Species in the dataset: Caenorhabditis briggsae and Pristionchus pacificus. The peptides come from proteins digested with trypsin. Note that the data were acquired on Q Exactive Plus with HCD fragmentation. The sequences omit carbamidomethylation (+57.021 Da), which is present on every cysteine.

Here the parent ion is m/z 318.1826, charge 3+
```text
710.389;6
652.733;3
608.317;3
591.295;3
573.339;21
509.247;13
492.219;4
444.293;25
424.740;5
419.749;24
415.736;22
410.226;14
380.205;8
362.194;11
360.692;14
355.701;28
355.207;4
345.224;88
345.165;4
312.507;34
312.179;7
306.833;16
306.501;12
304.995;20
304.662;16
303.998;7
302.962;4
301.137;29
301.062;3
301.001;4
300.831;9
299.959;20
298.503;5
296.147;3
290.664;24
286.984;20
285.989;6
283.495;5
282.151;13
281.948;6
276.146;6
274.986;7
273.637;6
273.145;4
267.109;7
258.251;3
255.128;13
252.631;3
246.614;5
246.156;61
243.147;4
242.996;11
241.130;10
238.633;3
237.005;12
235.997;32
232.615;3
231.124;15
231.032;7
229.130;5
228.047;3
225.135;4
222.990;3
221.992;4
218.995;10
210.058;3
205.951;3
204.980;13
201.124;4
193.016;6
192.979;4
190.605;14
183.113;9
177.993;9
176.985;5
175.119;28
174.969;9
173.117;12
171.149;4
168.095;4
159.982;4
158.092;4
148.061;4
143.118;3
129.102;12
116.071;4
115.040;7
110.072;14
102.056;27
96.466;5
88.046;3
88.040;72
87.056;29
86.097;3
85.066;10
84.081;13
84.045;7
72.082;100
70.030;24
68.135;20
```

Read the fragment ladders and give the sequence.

The precursor appears at m/z 318.1826 with charge 3+; its neutral mass is 951.526 Da.

With water plus a proton (19.018) as the starting point, the y ladder from the C-terminus reads:
y1 175.119: +156.101 = R
y2 246.156: +71.037 = A
y3 345.224: +99.068 = V
y4 444.293: +99.069 = V
y5 573.339: +129.046 = E
y6 710.389: +137.050 = H
The gap from the last y ion to the whole peptide (MH+) is 242.14, which corresponds to a gap that fits E + L/I, or K + N (order open)

b series | from N-terminus | start H+ (1.007):
b2 243.147: +242.140 = a gap that fits E + L/I, or K + N (order open)
b3 380.205: +137.058 = H
b4 509.247: +129.042 = E
b5 608.317: +99.070 = V
Interval from the last b ion to the full peptide (MH+ less H2O): 326.21 = a gap (residues unknown)

These singly charged ions give only part of the sequence: <gap 242.140>HEVVAR.

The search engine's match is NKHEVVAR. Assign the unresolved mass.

242.140 Da is NK, whose residues add up to 242.138.
The whole peptide comes to 951.525 Da, against 951.526 measured.

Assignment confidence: 99%
Identified fragments: 72.082 is Imm-V | 84.045 is Imm-E-H2O | 84.081 is Imm-K-NH3 | 87.056 is a1 | 102.056 is Imm-E | 110.072 is Imm-H | 158.092 is y1-NH3 | 173.117 is y3^2 | 175.119 is y1 | 190.605 is b3^2 | 225.135 is b2-H2O | 229.130 is y2-NH3 | 243.147 is b2 | 246.156 is y2 | 246.614 is b4-NH3^2 | 255.128 is b4^2 | 267.109 is internal HE | 296.147 is b5-NH3^2 | 304.662 is b5^2 | 312.179 is precursor-H2O^3 | 312.507 is precursor-NH3^3 | 345.224 is y3 | 355.701 is y6^2 | 362.194 is b3-H2O | 380.205 is b3 | 419.749 is y7^2 | 444.293 is y4 | 492.219 is b4-NH3 | 509.247 is b4 | 573.339 is y5 | 591.295 is b5-NH3 | 608.317 is b5 | 710.389 is y6